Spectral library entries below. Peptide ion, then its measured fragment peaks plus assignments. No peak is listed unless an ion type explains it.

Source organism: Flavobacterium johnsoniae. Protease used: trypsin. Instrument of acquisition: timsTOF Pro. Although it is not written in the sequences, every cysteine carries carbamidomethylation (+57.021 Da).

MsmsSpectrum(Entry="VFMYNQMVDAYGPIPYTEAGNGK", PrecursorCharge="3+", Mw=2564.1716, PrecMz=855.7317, mz_values=[219.153, 378.186, 541.256, 573.795, 676.333, 683.842, 766.315, 783.347, 839.390, 936.443, 1013.455, 1049.524, 1085.485, 1128.491, 1146.580, 1199.534, 1203.611, 1362.580, 1366.660, 1516.674, 1629.735, 2302.013], intensity_values=[15, 21, 18, 102, 53, 16, 32, 42, 27, 999, 78, 17, 14, 58, 99, 84, 220, 65, 19, 77, 36, 28], ion=["a2", "b3", "b4", "y11(2+)", "y7", "y13(2+)", "b6-NH3", "b6", "y8", "y9", "b8", "y10", "y20-H2O(2+)", "b9", "y11", "b10", "y12", "b11", "y13", "b13", "b14", "y21-NH3"])
How sure: almost certain, 99%

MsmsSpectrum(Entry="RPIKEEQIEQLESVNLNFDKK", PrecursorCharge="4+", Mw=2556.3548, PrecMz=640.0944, mz_values=[275.209, 367.246, 489.275, 537.303, 553.801, 588.309, 624.387, 634.321, 635.600, 651.347, 708.881, 753.440, 764.431, 840.451, 861.447, 878.473, 881.494, 977.535, 994.573, 1047.548, 1064.574, 1123.615, 1176.591, 1192.636, 1234.656, 1251.676, 1364.749, 1465.806, 1493.808, 1562.819, 1580.822, 1661.863, 1786.933, 1793.939, 2557.369], intensity_values=[84, 29, 50, 60, 63, 31, 31, 41, 96, 258, 33, 45, 184, 38, 90, 340, 123, 32, 130, 57, 151, 213, 45, 44, 167, 348, 256, 44, 226, 224, 192, 113, 46, 35, 999], ion=["y2", "b3", "y8(2+)", "y4", "b9-NH3(2+)", "y10-H2O(2+)", "b5", "y5-NH3", "precursor-H2O(4+)", "y5", "y12-H2O(2+)", "b6", "y6", "b14(2+)", "y7-NH3", "y7", "b7", "y8", "b8", "y9-NH3", "y9", "b9", "y10-NH3", "y20-NH3(2+)", "b10-NH3", "b10", "b11", "a12", "b12", "b13-H2O", "b13", "b14-H2O", "y15-H2O", "b15", "precursor"])
How sure: almost certain, 99%